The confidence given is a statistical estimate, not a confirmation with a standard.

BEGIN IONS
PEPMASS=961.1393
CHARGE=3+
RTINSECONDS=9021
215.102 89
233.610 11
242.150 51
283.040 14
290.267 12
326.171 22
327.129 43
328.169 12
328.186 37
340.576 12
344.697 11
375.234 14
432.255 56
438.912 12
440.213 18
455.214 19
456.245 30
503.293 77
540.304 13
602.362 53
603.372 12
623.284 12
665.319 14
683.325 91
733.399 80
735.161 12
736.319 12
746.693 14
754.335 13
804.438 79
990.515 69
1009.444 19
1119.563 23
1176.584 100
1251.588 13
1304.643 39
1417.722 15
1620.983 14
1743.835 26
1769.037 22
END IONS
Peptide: DVLQPLDELDPNDLQGEWAMVAGSLR [0.99]
PTMs: none
Calculated monoisotopic mass: 2880.3964 Da
Error: -0.1 ppm
Bond coverage: 15 of 25
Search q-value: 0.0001
Source protein: Apolipoprotein M (A0A671U4N2)
Precursor neutral mass: 2880.396 Da
Annotation: 375.234 is y3; 432.255 is y4; 503.293 is y5; 602.362 is y6; 733.399 is y7; 804.438 is y8; 990.515 is y9; 1119.563 is y10; 1176.584 is y11; 1304.643 is y12; 1417.722 is y13; 1743.835 is y16; 215.102 is b2; 328.186 is b3; 456.245 is b4; 242.150 is int(LQ); 326.171 is int(PLD); 327.129 is int(DPN); 440.213 is int(LDPN); 455.214 is int(PLDE); 683.325 is int(PLDELD)

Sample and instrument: Species sampled: Sparus aurata. The sample: material: liver; trial: net handling; time: 45 days. Protease for the digest: trypsin. Data were collected on Q Exactive.